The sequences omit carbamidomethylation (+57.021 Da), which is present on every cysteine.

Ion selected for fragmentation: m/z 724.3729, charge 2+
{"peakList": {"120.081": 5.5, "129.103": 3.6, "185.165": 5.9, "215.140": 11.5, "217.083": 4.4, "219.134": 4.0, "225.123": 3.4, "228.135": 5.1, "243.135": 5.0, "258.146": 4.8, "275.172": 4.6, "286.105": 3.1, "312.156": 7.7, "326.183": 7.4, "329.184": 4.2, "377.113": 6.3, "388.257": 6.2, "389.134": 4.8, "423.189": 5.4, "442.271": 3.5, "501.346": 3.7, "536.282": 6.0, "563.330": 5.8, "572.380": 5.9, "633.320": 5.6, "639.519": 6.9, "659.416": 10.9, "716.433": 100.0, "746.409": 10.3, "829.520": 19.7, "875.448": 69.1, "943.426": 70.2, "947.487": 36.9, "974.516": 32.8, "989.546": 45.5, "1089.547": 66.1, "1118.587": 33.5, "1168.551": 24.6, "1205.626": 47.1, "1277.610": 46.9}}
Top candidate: ELSECIGSALIQK (99%)
Formula: C61H106N16O22S
Theoretical neutral mass: 1446.7388 Da
Precursor error: -5.2 ppm
Explained intensity: 43%
Cleavages seen: 10 of 12
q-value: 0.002
From protein: Long-chain-fatty-acid--CoA ligase 1 (ACSL1, P33121)
Position in protein: 128-140
Taxon: Homo sapiens
Assignments:
  129.103 y1-18
  215.140 a2
  217.083 internal SE
  225.123 b2-18
  243.135 b2
  258.146 y2-17
  275.172 y2
  312.156 b3-18
  329.184 internal IGSA
  377.113 internal SEC
  388.257 y3
  501.346 y4
  572.380 y5
  659.416 y6
  716.433 y7
  829.520 y8
  989.546 y9
  1118.587 y10
  1205.626 y11

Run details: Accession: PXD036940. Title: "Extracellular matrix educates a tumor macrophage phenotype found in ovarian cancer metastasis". This sample is of Homo sapiens origin. The sample: clinical group: ovarian cancer metastasis; extract: ECM enrichment, urea solubilization, trypsin digest. Protease used: trypsin. Recorded on Q Exactive.